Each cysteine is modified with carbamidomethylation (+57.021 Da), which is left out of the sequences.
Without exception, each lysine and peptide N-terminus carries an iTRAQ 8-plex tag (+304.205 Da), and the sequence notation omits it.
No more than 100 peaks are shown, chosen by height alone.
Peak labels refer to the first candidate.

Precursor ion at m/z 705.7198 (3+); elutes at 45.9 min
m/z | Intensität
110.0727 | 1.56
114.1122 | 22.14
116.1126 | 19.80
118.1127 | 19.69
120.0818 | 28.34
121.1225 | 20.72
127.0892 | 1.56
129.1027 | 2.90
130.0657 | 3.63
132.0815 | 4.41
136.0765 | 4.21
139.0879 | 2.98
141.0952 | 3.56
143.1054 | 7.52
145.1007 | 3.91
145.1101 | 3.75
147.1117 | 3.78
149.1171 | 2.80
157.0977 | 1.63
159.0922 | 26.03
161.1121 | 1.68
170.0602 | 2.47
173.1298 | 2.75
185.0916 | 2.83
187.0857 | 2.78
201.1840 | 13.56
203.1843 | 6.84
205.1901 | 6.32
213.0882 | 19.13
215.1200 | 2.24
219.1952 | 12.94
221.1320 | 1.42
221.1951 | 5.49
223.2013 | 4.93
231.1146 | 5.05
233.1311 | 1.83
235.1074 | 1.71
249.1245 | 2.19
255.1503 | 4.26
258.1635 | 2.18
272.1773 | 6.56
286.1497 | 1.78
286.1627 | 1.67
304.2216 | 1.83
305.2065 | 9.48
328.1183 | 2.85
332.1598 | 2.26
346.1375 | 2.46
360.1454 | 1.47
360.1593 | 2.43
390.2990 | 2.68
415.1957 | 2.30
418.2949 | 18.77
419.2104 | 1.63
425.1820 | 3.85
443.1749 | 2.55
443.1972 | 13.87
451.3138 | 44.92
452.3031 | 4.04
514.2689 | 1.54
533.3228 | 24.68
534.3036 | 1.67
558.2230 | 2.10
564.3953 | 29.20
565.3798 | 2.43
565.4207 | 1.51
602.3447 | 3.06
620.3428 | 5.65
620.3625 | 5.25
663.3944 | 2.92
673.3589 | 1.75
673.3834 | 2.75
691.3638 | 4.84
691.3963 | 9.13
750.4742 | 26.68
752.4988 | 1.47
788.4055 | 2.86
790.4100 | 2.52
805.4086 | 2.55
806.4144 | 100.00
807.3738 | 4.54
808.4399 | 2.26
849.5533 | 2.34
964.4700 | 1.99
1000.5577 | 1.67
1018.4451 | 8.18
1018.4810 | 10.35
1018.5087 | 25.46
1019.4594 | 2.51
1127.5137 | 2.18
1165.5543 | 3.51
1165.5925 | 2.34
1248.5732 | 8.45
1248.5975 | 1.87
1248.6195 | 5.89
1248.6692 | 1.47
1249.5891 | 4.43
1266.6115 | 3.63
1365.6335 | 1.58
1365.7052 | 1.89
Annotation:
y1 +K	451.3138
y2 +I	564.3953
y3 +W	750.4742
y4 +V	849.5533
b1 +L	418.2949
b2 +D	533.3228
b3 +S	620.3625
b4 +A	691.3963
b5 +D	806.4144
b7 +PD	1018.5087
b8 +F	1165.5543
b9 +T	1266.6115
b10 +V	1365.7052
b3-H2O	602.3447
b4-H2O	673.3834
b5-H2O	788.4055
b9-H2O	1248.5975
a1	390.2990
a4	663.3944
int DP-CO	185.0916
int DP	213.0882
int FT	249.1245
immonium W	159.0922
reporter	114.1122
reporter	116.1126
reporter	118.1127
reporter	121.1225
Top candidate: LDSADPDFTVWIK
Confidence in the match: 0.99
Mass error: -6.3 ppm
Share of listed intensity explained: 60%
Protein match: SGT1 homolog, MIS12 kinetochore complex assembly cochaperone (SUGT1, A0ABI7YR46)
Residues: 108-120
Species: Felis catus
Precursor neutral mass: 2114.138 Da

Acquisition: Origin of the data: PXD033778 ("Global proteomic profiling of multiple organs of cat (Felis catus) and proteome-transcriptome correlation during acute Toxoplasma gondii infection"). Sample source (organism): Felis catus. The digestion used trypsin. Acquisition was done on TripleTOF 5600.